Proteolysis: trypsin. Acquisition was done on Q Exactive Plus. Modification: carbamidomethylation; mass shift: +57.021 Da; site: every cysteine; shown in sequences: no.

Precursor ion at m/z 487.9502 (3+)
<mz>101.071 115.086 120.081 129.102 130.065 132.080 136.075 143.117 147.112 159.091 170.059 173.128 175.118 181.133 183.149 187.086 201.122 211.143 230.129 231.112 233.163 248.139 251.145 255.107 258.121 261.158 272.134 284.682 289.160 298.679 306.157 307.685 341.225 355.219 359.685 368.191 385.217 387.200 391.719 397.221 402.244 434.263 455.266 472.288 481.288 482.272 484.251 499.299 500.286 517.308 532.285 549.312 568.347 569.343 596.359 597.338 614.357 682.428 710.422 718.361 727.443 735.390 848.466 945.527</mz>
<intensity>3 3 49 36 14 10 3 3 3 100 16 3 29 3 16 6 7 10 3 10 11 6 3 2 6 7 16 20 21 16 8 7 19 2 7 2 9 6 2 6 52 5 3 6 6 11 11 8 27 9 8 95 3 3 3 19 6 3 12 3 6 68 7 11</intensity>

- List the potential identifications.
  QFKIPLWFLNR
Chance of being right: 99%
Other contenders: n/a

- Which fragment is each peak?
  101.071,a1
120.081,immonium F
159.091,immonium W
175.118,y1
183.149,internal-IP-28
211.143,internal-IP
233.163,internal-FL-28
248.139,a2
258.121,b2-18
261.158,internal-FL
272.134,y2-17
289.160,y2
298.679,b5-18(2+)
307.685,b5(2+)
355.219,b6-18(2+)
359.685,y5-17(2+)
385.217,y3-17
387.200,b3-17
397.221,internal-PLW
402.244,y3
482.272,prec-17(3+)
499.299,b4-18
500.286,b4-17
517.308,b4
532.285,y4-17
549.312,y4
597.338,b5-17
614.357,b5
710.422,b6-17
718.361,y5-17
727.443,b6
735.390,y5
848.466,y6
945.527,y7

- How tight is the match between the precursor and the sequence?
  Using the theoretical m/z of 487.9504, one obtains an error of -0.3 ppm.

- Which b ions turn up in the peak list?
  b4, b5 and b6.

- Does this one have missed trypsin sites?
  Missed sites: 1, after K3.

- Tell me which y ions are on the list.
  y1, y2, y3, y4, y5, y6 and y7.